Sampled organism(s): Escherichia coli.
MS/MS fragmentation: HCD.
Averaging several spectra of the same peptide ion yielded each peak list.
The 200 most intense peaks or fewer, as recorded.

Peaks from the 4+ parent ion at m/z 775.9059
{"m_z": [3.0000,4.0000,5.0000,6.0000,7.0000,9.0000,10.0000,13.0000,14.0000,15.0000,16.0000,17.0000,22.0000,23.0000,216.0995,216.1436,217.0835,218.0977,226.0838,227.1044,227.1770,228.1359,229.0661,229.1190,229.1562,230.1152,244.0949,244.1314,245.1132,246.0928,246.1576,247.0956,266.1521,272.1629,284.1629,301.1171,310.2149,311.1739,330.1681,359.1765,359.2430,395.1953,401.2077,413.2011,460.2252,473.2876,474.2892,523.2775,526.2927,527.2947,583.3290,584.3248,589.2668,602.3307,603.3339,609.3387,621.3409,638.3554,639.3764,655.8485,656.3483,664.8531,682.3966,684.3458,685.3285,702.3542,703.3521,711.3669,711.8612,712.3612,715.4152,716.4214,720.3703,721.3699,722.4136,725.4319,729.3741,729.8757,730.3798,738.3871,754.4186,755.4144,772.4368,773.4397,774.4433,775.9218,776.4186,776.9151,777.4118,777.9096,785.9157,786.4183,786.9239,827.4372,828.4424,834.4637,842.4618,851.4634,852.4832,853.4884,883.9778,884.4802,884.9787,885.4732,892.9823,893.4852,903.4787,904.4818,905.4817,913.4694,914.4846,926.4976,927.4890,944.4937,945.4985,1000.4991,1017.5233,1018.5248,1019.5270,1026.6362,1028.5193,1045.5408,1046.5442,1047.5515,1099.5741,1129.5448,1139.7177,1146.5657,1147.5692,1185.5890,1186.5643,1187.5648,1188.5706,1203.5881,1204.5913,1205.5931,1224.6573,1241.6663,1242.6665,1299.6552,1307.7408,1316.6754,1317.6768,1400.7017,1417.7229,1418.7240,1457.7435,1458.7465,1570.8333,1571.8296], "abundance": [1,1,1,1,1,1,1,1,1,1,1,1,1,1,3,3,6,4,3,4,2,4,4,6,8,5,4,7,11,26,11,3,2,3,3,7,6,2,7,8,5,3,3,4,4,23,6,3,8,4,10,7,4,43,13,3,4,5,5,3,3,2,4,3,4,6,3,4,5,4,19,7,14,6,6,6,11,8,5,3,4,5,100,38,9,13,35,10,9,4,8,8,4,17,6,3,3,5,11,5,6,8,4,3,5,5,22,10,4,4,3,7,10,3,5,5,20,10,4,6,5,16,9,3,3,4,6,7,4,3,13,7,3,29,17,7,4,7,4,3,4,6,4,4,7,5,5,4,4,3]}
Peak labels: 216.0995 (int. NT), 217.0835 (int. SE), 218.0977 (a2), 226.0838 (int. EN-H2O), 227.1770 (int. LI), 228.1359 (int. NL), 229.0661 (b2-NH3), 244.0949 (int. EN), 246.0928 (b2), 246.1576 (y2), 247.0956 (b2 13C), 266.1521 (int. PVS-H2O), 272.1629 (int. TLG), 284.1629 (int. PVS), 301.1171 (int. GEN), 330.1681 (int. SEL), 359.1765 (b3), 359.2430 (y3), 401.2077 (int. TLGE), 413.2011 (int. PVSE), 460.2252 (b4), 473.2876 (y4), 474.2892 (y4 13C), 523.2775 (b9^2+), 526.2927 (int. PVSEL), 527.2947 (int. PVSEL 13C), 584.3248 (y5-H2O), 589.2668 (b5), 602.3307 (y5), 603.3339 (y5 13C), 621.3409 (b11^2+), 639.3764 (int. PVSELI), 655.8485 (b12-H2O^2+), 656.3483 (b12-H2O^2+ 13C), 664.8531 (b12^2+), 684.3458 (b6-H2O), 685.3285 (b6-NH3), 702.3542 (b6), 703.3521 (b6 13C), 715.4152 (y6), 716.4214 (y6 13C), 720.3703 (b13-H2O^2+), 729.3741 (b13^2+), 729.8757 (b13^2+ 13C), 730.3798 (b13^2+ 13C2), 755.4144 (y7-NH3), 772.4368 (y7), 773.4397 (y7 13C), 774.4433 (y7 13C2), 775.9218 (precursor^4+), 785.9157 (b14^2+), 786.4183 (b14^2+ 13C), 786.9239 (b14^2+ 13C2), 842.4618 (b15^2+), 883.9778 (b16-H2O^2+), 884.4802 (b16-H2O^2+ 13C), 884.9787 (b16-H2O^2+ 13C2), 885.4732 (b16-H2O^2+ 13C3), 892.9823 (b16^2+), 893.4852 (b16^2+ 13C), 903.4787 (y8), 904.4818 (y8 13C), 905.4817 (y8 13C2), 944.4937 (b8), 1000.4991 (y9-NH3), 1017.5233 (y9), 1018.5248 (y9 13C), 1019.5270 (y9 13C2), 1045.5408 (b9), 1046.5442 (b9 13C), 1047.5515 (b9 13C2), 1099.5741 (b20^2+), 1129.5448 (y10-NH3), 1146.5657 (y10), 1147.5692 (y10 13C), 1186.5643 (y11-NH3), 1187.5648 (y11-NH3 13C), 1188.5706 (y11-NH3 13C2), 1203.5881 (y11), 1204.5913 (y11 13C), 1205.5931 (y11 13C2), 1241.6663 (b11), 1242.6665 (b11 13C), 1299.6552 (y12-NH3), 1316.6754 (y12), 1317.6768 (y12 13C), 1400.7017 (y13-NH3), 1417.7229 (y13), 1418.7240 (y13 13C), 1457.7435 (b13), 1458.7465 (b13 13C), 1570.8333 (b14), 1571.8296 (b14 13C)
Sequences that fit: {"MNLTELKNTPVSELITLGENMGLENLAR": 0.99}
Modified residues: none | Chemical formula: C132H226N36O45S2 | Calculated monoisotopic mass: 3099.5944 Da | From protein: Transcription termination factor Rho (rho, P0AG30) | Species: Escherichia coli